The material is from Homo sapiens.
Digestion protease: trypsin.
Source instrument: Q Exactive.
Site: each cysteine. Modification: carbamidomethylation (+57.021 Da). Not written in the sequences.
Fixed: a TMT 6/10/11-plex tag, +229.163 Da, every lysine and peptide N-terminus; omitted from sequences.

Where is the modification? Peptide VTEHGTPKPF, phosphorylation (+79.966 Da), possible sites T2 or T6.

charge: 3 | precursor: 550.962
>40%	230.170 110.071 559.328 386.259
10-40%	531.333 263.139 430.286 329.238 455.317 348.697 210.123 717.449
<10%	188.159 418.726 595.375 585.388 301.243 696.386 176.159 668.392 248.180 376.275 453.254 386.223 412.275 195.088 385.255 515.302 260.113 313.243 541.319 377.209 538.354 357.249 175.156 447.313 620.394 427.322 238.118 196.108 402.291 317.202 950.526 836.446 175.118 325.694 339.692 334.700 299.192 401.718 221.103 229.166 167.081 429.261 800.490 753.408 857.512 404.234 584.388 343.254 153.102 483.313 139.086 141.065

Supporting ion data: b4++ at 348.697, b2+ at 430.286 and b3+ at 559.328. Fit: T6, not T2. T6 is the modified position, so the peptide reads VTEHGT[Phospho]PKPF.

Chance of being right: 0.99
Annotation: 110.071 (imm H) | 195.088 (int HG) | 230.170 (intact tag) | 263.139 (y2+) | 301.243 (a1+) | 329.238 (b1+) | 339.692 (b4-H2O++) | 348.697 (b4++) | 377.209 (b5++) | 402.291 (a2+) | 412.275 (b2-H2O+) | 418.726 (b6-H3PO4++) | 427.322 (int PK-CO) | 429.261 (y6-H3PO4++) | 430.286 (b2+) | 455.317 (int PK) | 531.333 (a3+) | 541.319 (b3-H2O+) | 559.328 (b3+) | 620.394 (y3+) | 668.392 (a4+) | 696.386 (b4+) | 717.449 (y4+) | 753.408 (b5+) | 800.490 (y5-H3PO4+) | 836.446 (b6-H3PO4+) | 857.512 (y6-H3PO4+)